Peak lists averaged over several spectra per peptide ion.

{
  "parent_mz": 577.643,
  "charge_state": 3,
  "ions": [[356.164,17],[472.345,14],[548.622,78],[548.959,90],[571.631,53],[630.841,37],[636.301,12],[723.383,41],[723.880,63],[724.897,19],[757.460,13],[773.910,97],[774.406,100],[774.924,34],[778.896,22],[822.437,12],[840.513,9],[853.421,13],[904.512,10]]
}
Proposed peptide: SPTSVAHFM(ox)GLDVLIK
Confidence in the match: highly likely
Modified residues: oxidation on M9; Stretches of unproven order: S4-F8, G10-D12, V13-K16
Fragment matches: 356.164 (internal AHF), 472.345 (y4), 548.622 (y15^3), 548.959 (y15^3 M+1), 571.631 (p-18^3), 723.383 (y13^2), 723.880 (y13^2 M+1), 757.460 (y7), 773.910 (y14^2), 774.406 (y14^2 M+1), 822.437 (y15^2), 840.513 (y8-64), 904.512 (y8)

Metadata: The specimen is from Zea mays. Fragmentation was done with CID.